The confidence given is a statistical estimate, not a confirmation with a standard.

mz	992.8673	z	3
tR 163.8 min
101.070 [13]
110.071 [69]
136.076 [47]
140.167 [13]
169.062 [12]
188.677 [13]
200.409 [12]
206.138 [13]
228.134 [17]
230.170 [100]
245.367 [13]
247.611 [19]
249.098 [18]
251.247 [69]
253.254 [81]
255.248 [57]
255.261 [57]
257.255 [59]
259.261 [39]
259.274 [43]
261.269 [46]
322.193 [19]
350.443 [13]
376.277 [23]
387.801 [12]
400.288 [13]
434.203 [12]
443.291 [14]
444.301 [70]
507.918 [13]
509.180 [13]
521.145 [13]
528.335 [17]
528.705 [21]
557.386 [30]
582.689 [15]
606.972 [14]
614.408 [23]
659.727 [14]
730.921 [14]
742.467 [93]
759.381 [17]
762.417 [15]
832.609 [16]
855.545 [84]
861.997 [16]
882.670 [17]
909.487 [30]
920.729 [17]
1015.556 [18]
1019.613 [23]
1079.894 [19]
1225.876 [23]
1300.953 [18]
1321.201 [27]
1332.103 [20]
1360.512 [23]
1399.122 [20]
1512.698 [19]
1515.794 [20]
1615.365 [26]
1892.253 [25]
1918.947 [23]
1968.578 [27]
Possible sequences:
1. [TMT6plex]-TLIGQLYSQLNVDQHQFEQEK[TMT6plex] | probable, 90%
Modifications: a TMT 6/10/11-plex tag on the N-terminus and a TMT 6/10/11-plex tag on K21
Bonds covered: 8 of 20
From protein: Calcium uniporter protein (MGAL_10B070744, A0A8B6EVC3)
Residues: 164-184
Residues the ladder does not order: T1-L2, Y7-Q16, E18-E20
Peak labels:
230.170: tag ion
742.467: b5
855.545: b6
444.301: b2
110.071: Imm-H
136.076: Imm-Y
557.386: b3
909.487: y5
376.277: y1
614.408: b4
762.417: y4
101.070: Imm-Q

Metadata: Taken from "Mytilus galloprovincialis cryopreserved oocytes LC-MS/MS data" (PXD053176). Sample source (organism): Mytilus galloprovincialis. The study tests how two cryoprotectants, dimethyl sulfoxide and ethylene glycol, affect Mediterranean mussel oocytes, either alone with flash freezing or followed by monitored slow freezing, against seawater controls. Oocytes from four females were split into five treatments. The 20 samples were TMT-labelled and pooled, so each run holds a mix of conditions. Sample details: material: oocytes; multiplexed conditions: seawater control, DMSO 1.5 M, ethylene glycol 1.5 M, each cryoprotectant with flash freezing or monitored slow freezing; fraction: 6. The peptides come from proteins digested with trypsin. The experiment used LTQ Orbitrap Elite as its mass spectrometer.